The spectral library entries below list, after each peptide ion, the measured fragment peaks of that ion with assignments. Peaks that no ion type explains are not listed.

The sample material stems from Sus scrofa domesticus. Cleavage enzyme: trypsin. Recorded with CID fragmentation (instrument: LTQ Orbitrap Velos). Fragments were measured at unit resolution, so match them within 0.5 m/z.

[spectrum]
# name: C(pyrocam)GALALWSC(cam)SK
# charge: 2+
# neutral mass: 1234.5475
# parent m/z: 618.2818
| m/z | Intensity | assignment |
| ----- | ----- | ----- |
| 201.08 | 7.66 | b(2) |
| 385.22 | 55.42 | b(4) |
| 456.13 | 100.00 | b(5) |
| 457.03 | 10.96 | b(5) M+1 |
| 463.20 | 8.97 | y(4)-H2O |
| 481.26 | 69.53 | y(4) |
| 482.12 | 6.83 | y(4) M+1 |
| 569.21 | 59.52 | b(6) |
| 570.37 | 4.27 | b(6) M+1 |
| 667.30 | 95.41 | y(5) |
| 668.36 | 9.47 | y(5) M+1 |
| 755.43 | 67.53 | b(7) |
| 780.41 | 67.04 | y(6) |
| 842.40 | 14.48 | b(8) |
| 843.46 | 5.84 | b(8) M+1 |
| 851.27 | 36.84 | y(7) |
| 852.25 | 5.03 | y(7) M+1 |
ID confidence: 0.90